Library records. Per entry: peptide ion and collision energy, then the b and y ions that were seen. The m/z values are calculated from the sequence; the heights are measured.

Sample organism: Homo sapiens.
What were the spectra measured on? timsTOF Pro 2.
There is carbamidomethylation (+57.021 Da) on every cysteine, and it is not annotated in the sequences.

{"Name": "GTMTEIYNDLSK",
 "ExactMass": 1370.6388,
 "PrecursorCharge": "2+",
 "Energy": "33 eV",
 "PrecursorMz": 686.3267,
 "msms": [[234.1448,8,"y2"],[347.2289,17,"y3"],[391.1646,26,"b4"],[462.2558,22,"y4"],[520.2072,37,"b5"],[576.2988,57,"y5"],[633.2913,15,"b6"],[739.3621,100,"y6"],[796.3546,25,"b7"],[852.4462,57,"y7"],[910.3975,19,"b8"],[981.4888,57,"y8"],[1082.5364,20,"y9"],[1213.5769,12,"y10"],[1225.5405,15,"b11"]]}

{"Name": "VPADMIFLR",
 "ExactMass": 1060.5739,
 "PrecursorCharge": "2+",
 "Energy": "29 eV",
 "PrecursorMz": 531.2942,
 "msms": [[383.1925,16,"b4"],[435.2714,33,"y3"],[514.2330,38,"b5"],[548.3555,41,"y4"],[679.3960,39,"y5"],[774.3855,13,"b7"],[794.4229,84,"y6"],[865.4600,100,"y7"],[962.5128,40,"y8"]]}

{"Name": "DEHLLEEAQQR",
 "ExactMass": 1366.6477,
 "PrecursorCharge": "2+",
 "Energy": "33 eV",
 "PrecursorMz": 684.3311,
 "msms": [[303.1775,45,"y2"],[382.1357,45,"b3"],[431.2361,48,"y3"],[495.2198,48,"b4"],[502.2732,51,"y4"],[608.3038,65,"b5"],[631.3158,37,"y5"],[737.3464,54,"b6"],[760.3584,100,"y6"],[866.3890,44,"b7"],[873.4424,72,"y7"],[937.4261,47,"b8"],[986.5266,59,"y8"],[1065.4847,19,"b9"],[1123.5854,36,"y9"],[1193.5433,19,"b10"]]}

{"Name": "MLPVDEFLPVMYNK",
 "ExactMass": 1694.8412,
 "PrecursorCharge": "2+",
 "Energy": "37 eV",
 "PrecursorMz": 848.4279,
 "msms": [[261.1557,47,"y2"],[342.1846,100,"b3"],[424.2191,64,"y3"],[441.2530,50,"b4"],[555.2595,78,"y4"],[556.2800,46,"b5"],[654.3279,25,"y5"],[685.3225,55,"b6"],[751.3807,92,"y6"],[832.3909,42,"b7"],[864.4648,89,"y7"],[945.4750,66,"b8"],[1011.5332,77,"y8"],[1042.5278,45,"b9"],[1140.5758,21,"y9"],[1141.5962,27,"b10"],[1255.6028,44,"y10"],[1354.6711,26,"y11"],[1435.7000,52,"b12"],[1451.7239,20,"y12"]]}

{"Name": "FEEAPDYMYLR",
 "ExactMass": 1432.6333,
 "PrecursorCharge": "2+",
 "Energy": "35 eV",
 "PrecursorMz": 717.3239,
 "msms": [[277.1183,23,"b2"],[288.2030,5,"y2"],[406.1609,36,"b3"],[451.2664,9,"y3"],[477.1980,27,"b4"],[574.2507,9,"b5"],[582.3068,10,"y4"],[745.3702,12,"y5"],[852.3410,5,"b7"],[860.3971,7,"y6"],[957.4499,100,"y7"],[1028.4869,21,"y8"],[1157.5295,14,"y9"],[1286.5721,3,"y10"]]}

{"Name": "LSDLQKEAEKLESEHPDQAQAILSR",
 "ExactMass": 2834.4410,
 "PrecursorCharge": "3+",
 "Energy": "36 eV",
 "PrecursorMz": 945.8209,
 "msms": [[316.1503,86,"b3"],[557.2930,14,"b5"],[559.3562,58,"y5"],[618.3282,80,"y11(2+)"],[685.3879,48,"b6"],[726.3655,65,"y13(2+)"],[790.8868,76,"y14(2+)"],[847.4288,25,"y15(2+)"],[869.4363,90,"b15(2+)"],[885.4677,50,"b8"],[886.5105,58,"y8"],[1076.0375,41,"y19(2+)"],[1098.5902,53,"y10"],[1204.1143,100,"y21(2+)"],[1331.1720,57,"b24(2+)"]]}

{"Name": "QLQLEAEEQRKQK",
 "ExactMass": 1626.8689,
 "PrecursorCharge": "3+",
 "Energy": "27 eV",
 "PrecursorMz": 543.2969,
 "msms": [[242.1499,37,"b2"],[344.2166,28,"y5(2+)"],[370.2085,27,"b3"],[408.7379,31,"y6(2+)"],[473.2592,56,"y7(2+)"],[508.7778,67,"y8(2+)"],[559.3674,18,"y4"],[573.2991,100,"y9(2+)"],[612.3351,37,"b5"],[629.8411,94,"y10(2+)"],[677.3597,28,"b11(2+)"],[687.4260,40,"y5"],[693.8704,69,"y11(2+)"],[741.3890,24,"b12(2+)"],[750.4125,26,"y12(2+)"],[816.4686,32,"y6"],[941.4575,27,"b8"],[945.5112,18,"y7"],[1016.5483,25,"y8"],[1145.5909,29,"y9"]]}

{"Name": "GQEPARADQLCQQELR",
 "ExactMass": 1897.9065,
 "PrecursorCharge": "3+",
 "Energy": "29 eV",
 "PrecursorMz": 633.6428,
 "msms": [[288.2030,18,"y2"],[315.1299,26,"b3"],[320.1641,24,"b6(2+)"],[355.6826,15,"b7(2+)"],[417.2003,18,"y6(2+)"],[417.2456,8,"y3"],[473.7424,44,"y7(2+)"],[477.2254,25,"b9(2+)"],[533.7675,24,"b10(2+)"],[537.7717,19,"y8(2+)"],[545.3042,24,"y4"],[595.2852,5,"y9(2+)"],[613.7828,18,"b11(2+)"],[630.8037,14,"y10(2+)"],[639.3209,17,"b6"],[673.3628,37,"y5"],[708.8542,15,"y11(2+)"],[710.3580,7,"b7"],[741.8414,10,"b13(2+)"],[744.3728,16,"y12(2+)"],[792.8992,100,"y13(2+)"],[806.3626,17,"b14(2+)"],[825.3849,8,"b8"],[833.3934,49,"y6"],[857.4205,52,"y14(2+)"],[921.4498,15,"y15(2+)"],[946.4775,14,"y7"],[953.4435,16,"b9"],[1066.5276,12,"b10"],[1074.5360,10,"y8"],[1226.5582,17,"b11"]]}

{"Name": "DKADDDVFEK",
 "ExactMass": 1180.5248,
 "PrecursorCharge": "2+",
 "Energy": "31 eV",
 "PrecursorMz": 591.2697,
 "msms": [[423.2238,73,"y3"],[522.2922,35,"y4"],[637.3192,89,"y5"],[660.2471,31,"b6"],[752.3461,59,"y6"],[759.3156,28,"b7"],[867.3730,100,"y7"],[906.3840,44,"b8"],[938.4102,85,"y8"],[1035.4265,48,"b9"]]}

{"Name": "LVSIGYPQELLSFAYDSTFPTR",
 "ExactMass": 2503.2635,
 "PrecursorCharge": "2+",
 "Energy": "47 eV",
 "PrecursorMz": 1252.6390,
 "msms": [[373.2194,100,"y3"],[413.2758,55,"b4"],[520.2878,36,"y4"],[621.3355,37,"y5"],[633.3607,40,"b6"],[708.3675,24,"y6"],[823.3945,61,"y7"],[986.4578,63,"y8"],[987.5146,47,"b9"],[1057.4949,44,"y9"],[1100.5986,35,"b10"],[1204.5634,11,"y10"],[1213.6827,45,"b11"],[1291.5953,43,"y11"],[1404.6794,30,"y12"],[1517.7634,56,"y13"]]}

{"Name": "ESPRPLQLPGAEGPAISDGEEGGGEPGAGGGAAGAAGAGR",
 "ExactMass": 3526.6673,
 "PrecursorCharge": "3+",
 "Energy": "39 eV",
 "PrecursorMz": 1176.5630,
 "msms": [[559.2947,92,"y7"],[872.4333,54,"y12"],[921.5153,100,"b8"],[1001.4974,82,"b20(2+)"],[1097.5447,84,"y15"],[1098.4993,72,"y27(2+)"],[1216.0723,90,"b25(2+)"],[1226.5873,72,"y16"]]}

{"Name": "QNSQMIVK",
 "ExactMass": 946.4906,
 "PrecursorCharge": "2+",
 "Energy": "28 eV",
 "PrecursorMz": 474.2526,
 "msms": [[246.1812,38,"y2"],[330.1408,78,"b3"],[359.2653,27,"y3"],[490.3058,100,"y4"],[589.2399,32,"b5"],[618.3643,68,"y5"],[702.3239,31,"b6"],[705.3964,58,"y6"],[801.3923,15,"b7"],[819.4393,40,"y7"]]}

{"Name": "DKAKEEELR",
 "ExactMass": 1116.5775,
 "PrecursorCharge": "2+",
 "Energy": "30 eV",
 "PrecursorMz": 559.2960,
 "msms": [[244.1292,37,"b2"],[288.2030,100,"y2"],[443.2613,26,"b4"],[546.2882,22,"y4"],[572.3038,7,"b5"],[675.3308,91,"y5"],[701.3464,44,"b6"],[803.4258,96,"y6"],[830.3890,18,"b7"],[874.4629,75,"y7"]]}